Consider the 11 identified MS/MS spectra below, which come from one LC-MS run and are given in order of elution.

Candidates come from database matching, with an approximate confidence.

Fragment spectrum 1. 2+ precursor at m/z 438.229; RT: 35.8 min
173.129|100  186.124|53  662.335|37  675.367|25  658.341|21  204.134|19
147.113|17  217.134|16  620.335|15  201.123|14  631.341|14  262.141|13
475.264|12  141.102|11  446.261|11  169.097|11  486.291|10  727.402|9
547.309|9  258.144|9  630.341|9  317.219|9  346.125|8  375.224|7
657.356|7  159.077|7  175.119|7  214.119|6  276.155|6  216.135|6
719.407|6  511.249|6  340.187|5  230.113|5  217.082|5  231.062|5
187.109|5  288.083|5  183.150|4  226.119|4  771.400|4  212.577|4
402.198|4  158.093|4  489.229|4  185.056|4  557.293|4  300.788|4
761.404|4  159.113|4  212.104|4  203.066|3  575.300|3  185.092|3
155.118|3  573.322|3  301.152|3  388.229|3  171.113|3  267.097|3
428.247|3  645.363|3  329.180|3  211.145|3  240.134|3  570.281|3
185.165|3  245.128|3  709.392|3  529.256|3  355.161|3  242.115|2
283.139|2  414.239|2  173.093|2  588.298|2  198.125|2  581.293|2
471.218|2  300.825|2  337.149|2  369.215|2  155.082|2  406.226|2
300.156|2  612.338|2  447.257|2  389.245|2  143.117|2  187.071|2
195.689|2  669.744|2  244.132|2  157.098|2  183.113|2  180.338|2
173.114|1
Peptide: NVSEELGK
Certainty: high
Modifications: none
Formula: C36H62N10O15
Explained intensity: 26%
Explained peaks: 147.113: y1 +K, 204.134: y2 +G, 317.219: y3 +L, 446.261: y4 +E, 575.300: y5 +E, 662.335: y6 +S, 761.404: y7 +V, 214.119: b2 +NV, 301.152: b3 +S, 187.109: y2-17, 428.247: y4-18, 557.293: y5-18, 283.139: b3-18, 186.124: a2, 300.156: int. ELG, 346.125: int. SEE
Looks chimeric with: TVQTALDK, 2+, precursor 438.25. Ions: 201.123: b2, 262.141: y2, 329.180: b3, 375.224: y3, 547.309: y5, 675.367: y6

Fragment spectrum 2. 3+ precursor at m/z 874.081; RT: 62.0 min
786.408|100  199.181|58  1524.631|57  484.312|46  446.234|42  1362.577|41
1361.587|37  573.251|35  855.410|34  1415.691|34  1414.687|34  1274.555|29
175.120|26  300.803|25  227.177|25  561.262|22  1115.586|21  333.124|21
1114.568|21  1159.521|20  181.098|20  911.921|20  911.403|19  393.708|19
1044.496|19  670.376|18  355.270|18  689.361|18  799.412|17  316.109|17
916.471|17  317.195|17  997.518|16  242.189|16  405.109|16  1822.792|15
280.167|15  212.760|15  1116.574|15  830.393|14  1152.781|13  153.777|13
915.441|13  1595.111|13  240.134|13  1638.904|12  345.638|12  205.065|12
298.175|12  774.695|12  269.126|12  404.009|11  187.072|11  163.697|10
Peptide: LLKEGEEPTVYSDDEEPKDEAAR
Certainty: high
Modifications: none
Formula: C111H174N28O45
Explained intensity: 54%
Explained peaks: 175.120: y1 +R, 317.195: y3 +AA, 446.234: y4 +E, 561.262: y5 +D, 689.361: y6 +K, 786.408: y7 +P, 393.708: y7^2, 915.441: y8 +E, 1044.496: y9 +E, 1159.521: y10 +D, 1274.555: y11 +D, 1361.587: y12 +S, 1524.631: y13 +Y, 911.403: y16^2 +PTV, 227.177: b2 +LL, 355.270: b3 +K, 484.312: b4 +E, 670.376: b6 +GE, 799.412: b7 +E, 997.518: b9 +PT, 199.181: a2, 187.072: int. EG, 280.167: int. PTV-18, 298.175: int. PTV

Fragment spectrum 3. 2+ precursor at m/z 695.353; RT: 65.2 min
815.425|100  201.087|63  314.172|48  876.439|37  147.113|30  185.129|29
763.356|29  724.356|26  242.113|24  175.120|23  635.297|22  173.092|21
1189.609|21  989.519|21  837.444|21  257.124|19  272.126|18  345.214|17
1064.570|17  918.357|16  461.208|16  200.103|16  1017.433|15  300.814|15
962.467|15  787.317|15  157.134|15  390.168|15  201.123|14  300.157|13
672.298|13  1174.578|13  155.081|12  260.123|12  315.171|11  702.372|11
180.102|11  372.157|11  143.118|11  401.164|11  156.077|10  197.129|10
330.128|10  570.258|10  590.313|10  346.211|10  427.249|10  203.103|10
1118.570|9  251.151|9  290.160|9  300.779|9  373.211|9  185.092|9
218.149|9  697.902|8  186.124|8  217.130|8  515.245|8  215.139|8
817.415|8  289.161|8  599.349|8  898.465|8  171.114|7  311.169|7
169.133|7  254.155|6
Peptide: AEAELLQTETER
Certainty: fairly high
Modifications: none
Formula: C57H96N16O24
Explained intensity: 30%
Explained peaks: 175.120: y1 +R, 635.297: y5, 763.356: y6 +Q, 876.439: y7 +L, 989.519: y8 +L, 1118.570: y9 +E, 1189.609: y10 +A, 201.087: b2 +AE, 272.126: b3 +A, 401.164: b4 +E, 173.092: a2, 314.172: int. AEL, 330.128: int. EAE

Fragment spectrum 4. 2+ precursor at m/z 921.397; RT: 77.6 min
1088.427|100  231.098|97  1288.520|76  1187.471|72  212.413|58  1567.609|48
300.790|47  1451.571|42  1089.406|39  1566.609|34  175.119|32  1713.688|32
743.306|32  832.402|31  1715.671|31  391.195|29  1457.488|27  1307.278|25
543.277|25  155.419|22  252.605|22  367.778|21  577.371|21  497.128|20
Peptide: KFDYTVSEENYMC[Carbamidomethyl]R
Certainty: high
Modifications: carbamidomethylation on C13
Formula: C79H116N20O27S2
Explained intensity: 51%
Explained peaks: 175.119: y1 +R, 743.306: y5, 1088.427: y8 +SEE, 1187.471: y9 +V, 1288.520: y10 +T, 1451.571: y11 +Y, 1566.609: y12 +D, 1713.688: y13 +F, 391.195: b3 +KFD, 1567.609: y12 iso1

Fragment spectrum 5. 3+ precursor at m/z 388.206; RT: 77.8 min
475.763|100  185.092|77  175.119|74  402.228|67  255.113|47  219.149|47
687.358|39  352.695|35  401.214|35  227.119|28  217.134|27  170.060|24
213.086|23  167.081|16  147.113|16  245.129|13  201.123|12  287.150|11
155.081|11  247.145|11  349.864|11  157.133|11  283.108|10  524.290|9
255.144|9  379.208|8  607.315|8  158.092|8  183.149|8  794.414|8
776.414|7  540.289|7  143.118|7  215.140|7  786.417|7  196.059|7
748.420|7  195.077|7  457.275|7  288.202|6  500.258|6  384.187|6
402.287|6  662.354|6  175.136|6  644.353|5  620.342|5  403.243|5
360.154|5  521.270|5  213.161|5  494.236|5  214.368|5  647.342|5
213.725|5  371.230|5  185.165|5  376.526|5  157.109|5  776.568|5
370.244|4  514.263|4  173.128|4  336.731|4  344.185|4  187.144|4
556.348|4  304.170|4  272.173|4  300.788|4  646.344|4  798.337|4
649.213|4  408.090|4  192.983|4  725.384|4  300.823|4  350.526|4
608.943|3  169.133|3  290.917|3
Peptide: DPFVFRPER
Certainty: high
Modifications: none
Formula: C54H79N15O14
Explained intensity: 59%
Explained peaks: 175.119: y1 +R, 401.214: y3 +PE, 352.695: y5^2 +FR, 402.228: y6^2 +V, 475.763: y7^2 +F, 524.290: y8^2 +P, 349.864: y8^3, 213.086: b2 +DP, 360.154: b3 +F, 157.109: y1-18, 158.092: y1-17, 384.187: y3-17, 540.289: y4-17, 687.358: y5-17, 344.185: y5-17^2, 786.417: y6-17, 195.077: b2-18, 185.092: a2, 217.134: int. PF-28, 219.149: int. FV-28, 245.129: int. PF, 247.145: int. FV, 403.243: int. VFR

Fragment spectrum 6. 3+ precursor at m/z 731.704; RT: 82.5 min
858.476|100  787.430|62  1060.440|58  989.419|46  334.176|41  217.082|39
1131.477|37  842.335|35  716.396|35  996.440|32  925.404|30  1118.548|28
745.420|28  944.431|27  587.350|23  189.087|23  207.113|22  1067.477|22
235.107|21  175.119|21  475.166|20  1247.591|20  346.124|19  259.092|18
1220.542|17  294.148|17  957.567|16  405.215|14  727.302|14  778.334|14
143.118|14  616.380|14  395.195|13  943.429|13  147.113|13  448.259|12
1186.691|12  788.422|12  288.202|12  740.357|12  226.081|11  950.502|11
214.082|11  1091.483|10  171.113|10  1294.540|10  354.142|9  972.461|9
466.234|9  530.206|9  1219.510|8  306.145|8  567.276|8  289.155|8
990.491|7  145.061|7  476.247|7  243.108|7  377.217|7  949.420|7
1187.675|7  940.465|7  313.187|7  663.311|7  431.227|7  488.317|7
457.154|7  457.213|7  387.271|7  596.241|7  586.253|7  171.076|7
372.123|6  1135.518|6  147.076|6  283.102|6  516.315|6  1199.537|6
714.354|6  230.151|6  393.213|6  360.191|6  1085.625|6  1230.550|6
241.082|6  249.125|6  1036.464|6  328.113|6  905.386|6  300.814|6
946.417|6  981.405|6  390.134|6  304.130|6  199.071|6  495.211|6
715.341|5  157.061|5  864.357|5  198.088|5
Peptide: QNQQDQHQTQVLEQSILR
Certainty: fairly high
Modifications: none
Formula: C90H149N31O33
Explained intensity: 14%
Explained peaks: 175.119: y1 +R, 288.202: y2 +L, 488.317: y4 +SI, 616.380: y5 +Q, 745.420: y6 +E, 957.567: y8 +VL, 1085.625: y9 +Q, 1186.691: y10 +T, 243.108: b2 +QN, 226.081: b2-17, 354.142: b3-17, 596.241: b5-18, 989.419: b8-18, 495.211: b8-18^2, 1219.510: b10-17

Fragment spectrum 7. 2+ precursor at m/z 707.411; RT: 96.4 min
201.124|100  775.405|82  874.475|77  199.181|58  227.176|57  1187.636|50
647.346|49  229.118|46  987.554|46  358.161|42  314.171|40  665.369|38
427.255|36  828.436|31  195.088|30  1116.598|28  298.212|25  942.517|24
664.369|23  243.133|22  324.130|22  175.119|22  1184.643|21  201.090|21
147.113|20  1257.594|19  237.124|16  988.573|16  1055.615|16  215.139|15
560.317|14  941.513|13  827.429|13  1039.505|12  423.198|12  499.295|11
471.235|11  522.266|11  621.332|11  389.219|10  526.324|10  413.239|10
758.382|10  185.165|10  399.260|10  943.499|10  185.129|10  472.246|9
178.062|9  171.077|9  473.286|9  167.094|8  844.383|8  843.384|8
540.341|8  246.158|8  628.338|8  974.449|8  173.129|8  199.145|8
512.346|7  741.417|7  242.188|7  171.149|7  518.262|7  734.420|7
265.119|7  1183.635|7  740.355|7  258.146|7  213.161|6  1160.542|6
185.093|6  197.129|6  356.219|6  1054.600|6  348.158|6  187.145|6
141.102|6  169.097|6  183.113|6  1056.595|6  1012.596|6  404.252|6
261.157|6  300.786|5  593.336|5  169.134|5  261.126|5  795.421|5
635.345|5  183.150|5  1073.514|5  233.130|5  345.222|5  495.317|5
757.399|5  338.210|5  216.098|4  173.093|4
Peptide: LLAELVQSSQVAR
Certainty: high
Modifications: none
Formula: C61H108N18O20
Explained intensity: 40%
Explained peaks: 175.119: y1 +R, 246.158: y2 +A, 345.222: y3 +V, 473.286: y4 +Q, 560.317: y5 +S, 647.346: y6 +S, 775.405: y7 +Q, 874.475: y8 +V, 987.554: y9 +L, 1116.598: y10 +E, 1187.636: y11 +A, 227.176: b2 +LL, 298.212: b3 +A, 427.255: b4 +E, 540.341: b5 +L, 757.399: y7-18, 758.382: y7-17, 199.181: a2, 399.260: a4, 512.346: a5, 314.171: int. LAE, 413.239: int. AELV
Looks chimeric with: DIELLYPYKEK, 2+, precursor 705.88. Ions: 147.113: y1, 229.118: b2, 358.161: b3, 404.252: y3, 664.369: y5, 827.429: y6

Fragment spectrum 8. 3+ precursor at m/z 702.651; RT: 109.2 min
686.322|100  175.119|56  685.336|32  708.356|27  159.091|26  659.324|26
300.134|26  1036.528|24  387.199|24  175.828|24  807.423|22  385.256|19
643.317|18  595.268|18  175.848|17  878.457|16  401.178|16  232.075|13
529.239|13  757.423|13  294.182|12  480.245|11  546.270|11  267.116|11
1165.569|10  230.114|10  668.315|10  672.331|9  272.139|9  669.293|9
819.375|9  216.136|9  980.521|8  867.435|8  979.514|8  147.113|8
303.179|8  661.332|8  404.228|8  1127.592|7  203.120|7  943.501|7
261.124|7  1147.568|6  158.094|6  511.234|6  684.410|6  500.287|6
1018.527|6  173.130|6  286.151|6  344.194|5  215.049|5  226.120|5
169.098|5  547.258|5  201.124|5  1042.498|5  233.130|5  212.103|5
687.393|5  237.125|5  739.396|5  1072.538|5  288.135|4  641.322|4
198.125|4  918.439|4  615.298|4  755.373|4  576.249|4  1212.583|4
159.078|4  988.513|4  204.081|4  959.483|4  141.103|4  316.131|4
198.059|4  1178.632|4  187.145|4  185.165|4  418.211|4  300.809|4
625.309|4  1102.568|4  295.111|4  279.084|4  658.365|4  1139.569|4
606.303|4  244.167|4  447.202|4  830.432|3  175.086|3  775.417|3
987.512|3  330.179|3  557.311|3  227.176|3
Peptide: AC[Carbamidomethyl]FLMAHNGWVM[Oxidation]GDDPLR
Certainty: fairly high
Modifications: carbamidomethylation on C2 and oxidation on M12
Formula: C91H136N26O26S3
Explained intensity: 18%
Explained peaks: 175.119: y1 +R, 385.256: y3 +PL, 500.287: y4 +D, 672.331: y6 +GD, 819.375: y7 +M[Oxidation], 918.439: y8 +V, 232.075: b2 +AC[Carbamidomethyl], 158.094: y1-17, 755.373: y7-64, 401.178: y7-18^2, 204.081: a2, 159.091: imm(W)

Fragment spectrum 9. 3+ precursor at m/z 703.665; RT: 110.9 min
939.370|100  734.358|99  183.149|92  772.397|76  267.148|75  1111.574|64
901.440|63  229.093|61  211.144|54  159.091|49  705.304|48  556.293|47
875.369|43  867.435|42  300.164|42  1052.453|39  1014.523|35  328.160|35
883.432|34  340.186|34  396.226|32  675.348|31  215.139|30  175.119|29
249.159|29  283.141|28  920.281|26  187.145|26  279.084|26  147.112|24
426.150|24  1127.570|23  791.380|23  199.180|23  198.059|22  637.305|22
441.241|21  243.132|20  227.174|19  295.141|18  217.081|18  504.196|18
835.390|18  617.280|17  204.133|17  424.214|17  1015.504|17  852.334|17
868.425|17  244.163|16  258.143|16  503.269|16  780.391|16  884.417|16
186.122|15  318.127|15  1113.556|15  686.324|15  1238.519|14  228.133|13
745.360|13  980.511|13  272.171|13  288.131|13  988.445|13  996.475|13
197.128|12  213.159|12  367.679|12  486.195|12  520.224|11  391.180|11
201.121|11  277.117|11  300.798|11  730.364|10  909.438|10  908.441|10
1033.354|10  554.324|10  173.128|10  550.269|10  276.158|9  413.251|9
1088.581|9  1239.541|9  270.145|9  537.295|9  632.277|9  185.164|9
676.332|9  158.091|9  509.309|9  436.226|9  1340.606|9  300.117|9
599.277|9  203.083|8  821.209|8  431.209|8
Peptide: GGNVLITDTWISM[Oxidation]GQEDEK
Certainty: high
Modifications: oxidation on M13
Formula: C89H141N23O34S
Explained intensity: 26%
Explained peaks: 147.112: y1 +K, 276.158: y2 +E, 391.180: y3 +D, 520.224: y4 +E, 705.304: y6 +GQ, 852.334: y7 +M[Oxidation], 939.370: y8 +S, 1052.453: y9 +I, 1238.519: y10 +W, 229.093: b3 +GGN, 328.160: b4 +V, 441.241: b5 +L, 554.324: b6 +I, 258.143: y2-18, 875.369: y8-64, 424.214: b5-17, 537.295: b6-17, 300.164: a4, 413.251: a5, 300.117: int. TDT-18, 318.127: int. TDT, 431.209: int. ITDT, 159.091: imm(W)

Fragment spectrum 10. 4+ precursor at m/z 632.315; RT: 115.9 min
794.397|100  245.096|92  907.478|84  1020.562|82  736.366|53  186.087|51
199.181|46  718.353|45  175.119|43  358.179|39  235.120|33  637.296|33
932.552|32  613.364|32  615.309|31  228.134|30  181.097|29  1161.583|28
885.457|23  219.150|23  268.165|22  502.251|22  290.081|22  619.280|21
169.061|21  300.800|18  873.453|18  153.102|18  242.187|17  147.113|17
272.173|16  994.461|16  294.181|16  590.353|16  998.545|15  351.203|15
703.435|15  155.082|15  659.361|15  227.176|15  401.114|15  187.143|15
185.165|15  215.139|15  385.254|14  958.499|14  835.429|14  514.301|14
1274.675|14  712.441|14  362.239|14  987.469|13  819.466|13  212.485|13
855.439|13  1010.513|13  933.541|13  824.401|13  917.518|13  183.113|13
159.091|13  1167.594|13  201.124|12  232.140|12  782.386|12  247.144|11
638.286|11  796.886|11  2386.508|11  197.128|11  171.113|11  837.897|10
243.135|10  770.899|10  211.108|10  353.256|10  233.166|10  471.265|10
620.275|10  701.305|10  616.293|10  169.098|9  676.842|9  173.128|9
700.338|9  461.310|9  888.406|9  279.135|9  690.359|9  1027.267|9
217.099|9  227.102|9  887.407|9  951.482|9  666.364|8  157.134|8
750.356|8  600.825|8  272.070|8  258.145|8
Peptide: HPSVESVVQC[Carbamidomethyl]EIDEDVIEVSKK
Certainty: high
Modifications: carbamidomethylation on C10
Formula: C107H176N28O40S
Explained intensity: 18%
Explained peaks: 147.113: y1 +K, 362.239: y3 +SK, 461.310: y4 +V, 590.353: y5 +E, 703.435: y6 +I, 917.518: y8 +DV, 1161.583: y10 +DE, 1274.675: y11 +I, 782.386: y13^2 +C[Carbamidomethyl]E, 235.120: b2 +HP, 637.296: b6, 736.366: b7 +V, 835.429: b8 +V, 837.897: y14-17^2, 619.280: b6-18, 718.353: b7-18

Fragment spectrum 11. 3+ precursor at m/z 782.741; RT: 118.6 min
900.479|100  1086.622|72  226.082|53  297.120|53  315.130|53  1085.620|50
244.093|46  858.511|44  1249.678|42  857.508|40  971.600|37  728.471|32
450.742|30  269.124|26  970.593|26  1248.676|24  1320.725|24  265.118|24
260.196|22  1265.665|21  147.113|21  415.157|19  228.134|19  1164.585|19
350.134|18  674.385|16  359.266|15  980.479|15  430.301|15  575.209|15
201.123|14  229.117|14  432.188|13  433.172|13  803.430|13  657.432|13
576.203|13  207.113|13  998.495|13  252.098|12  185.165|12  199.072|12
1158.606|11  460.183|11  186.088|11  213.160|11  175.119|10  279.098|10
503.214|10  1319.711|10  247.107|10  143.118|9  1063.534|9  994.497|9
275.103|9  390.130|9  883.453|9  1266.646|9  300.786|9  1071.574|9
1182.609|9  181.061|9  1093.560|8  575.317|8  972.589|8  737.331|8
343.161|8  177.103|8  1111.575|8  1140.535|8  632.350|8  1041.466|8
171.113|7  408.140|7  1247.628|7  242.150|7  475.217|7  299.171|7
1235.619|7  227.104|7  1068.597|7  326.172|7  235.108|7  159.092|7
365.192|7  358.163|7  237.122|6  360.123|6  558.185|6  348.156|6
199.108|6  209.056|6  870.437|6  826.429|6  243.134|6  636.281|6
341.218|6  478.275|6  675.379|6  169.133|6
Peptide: EYDLIVHQLATYPEVNNSIK
Certainty: high
Modifications: none
Formula: C106H164N26O34
Explained intensity: 27%
Explained peaks: 147.113: y1 +K, 260.196: y2 +I, 575.317: y5 +NNS, 674.385: y6 +V, 803.430: y7 +E, 900.479: y8 +P, 450.742: y8^2, 1063.534: y9 +Y, 1164.585: y10 +T, 1235.619: y11 +A, 408.140: b3 +EYD, 870.437: b7, 998.495: b8 +Q, 1111.575: b9 +L, 1182.609: b10 +A, 883.453: y8-17, 275.103: b2-18, 390.130: b3-18, 503.214: b4-18, 980.479: b8-18, 1093.560: b9-18, 1265.665: b11-18, 1266.646: b11-17, 265.118: a2, 326.172: int. PEV, 343.161: int. EVN, 365.192: int. VHQ, 478.275: int. IVHQ
Looks chimeric with: ENAYDLEANLAVLK, 2+, precursor 781.91. Ions: 244.093: b2, 315.130: b3, 359.266: y3, 430.301: y4, 657.432: y6, 728.471: y7, 857.508: y8, 970.593: y9, 1085.620: y10, 1248.676: y11, 1319.711: y12

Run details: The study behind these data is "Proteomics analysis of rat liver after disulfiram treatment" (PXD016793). The analysed material came from Rattus norvegicus. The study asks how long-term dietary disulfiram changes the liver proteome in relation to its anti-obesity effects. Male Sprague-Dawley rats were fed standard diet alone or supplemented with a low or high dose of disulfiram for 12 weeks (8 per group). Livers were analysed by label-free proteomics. Enzymatic digestion was performed using trypsin. Note that the data were acquired on Q Exactive with HCD fragmentation.